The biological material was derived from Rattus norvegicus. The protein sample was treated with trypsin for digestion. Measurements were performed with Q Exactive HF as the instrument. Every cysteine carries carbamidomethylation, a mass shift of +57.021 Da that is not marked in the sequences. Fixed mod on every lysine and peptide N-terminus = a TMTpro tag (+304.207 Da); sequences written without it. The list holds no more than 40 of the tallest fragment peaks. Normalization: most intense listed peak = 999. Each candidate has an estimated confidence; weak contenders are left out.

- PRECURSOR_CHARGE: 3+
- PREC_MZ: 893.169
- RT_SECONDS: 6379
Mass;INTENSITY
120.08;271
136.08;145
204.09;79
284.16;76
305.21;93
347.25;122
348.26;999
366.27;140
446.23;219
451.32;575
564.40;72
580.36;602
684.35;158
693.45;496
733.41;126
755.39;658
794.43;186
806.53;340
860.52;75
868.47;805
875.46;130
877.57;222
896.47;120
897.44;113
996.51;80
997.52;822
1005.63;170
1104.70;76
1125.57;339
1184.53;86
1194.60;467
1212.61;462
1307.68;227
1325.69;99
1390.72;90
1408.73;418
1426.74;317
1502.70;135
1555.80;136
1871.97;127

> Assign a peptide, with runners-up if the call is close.
DTYALEQSLTFVQALIEK (confidence 99%)

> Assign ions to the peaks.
[(120.08, "immonium F"), (136.08, "immonium Y"), (305.21, "cleaved tag"), (451.32, "y1"), (580.36, "y2"), (684.35, "b3"), (693.45, "y3"), (755.39, "b4"), (806.53, "y4"), (868.47, "b5"), (877.57, "y5"), (997.52, "b6"), (1005.63, "y6"), (1104.70, "y7"), (1125.57, "b7"), (1194.60, "b8-H2O"), (1212.61, "b8"), (1307.68, "b9-H2O"), (1325.69, "b9"), (1408.73, "b10-H2O"), (1426.74, "b10"), (1555.80, "b11-H2O"), (1871.97, "b14")]

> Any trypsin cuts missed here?
None present.

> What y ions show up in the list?
y1, y2, y3, y4, y5, y6 and y7.

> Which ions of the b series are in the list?
b3, b4, b5, b6, b7, b8, b9, b10 and b14.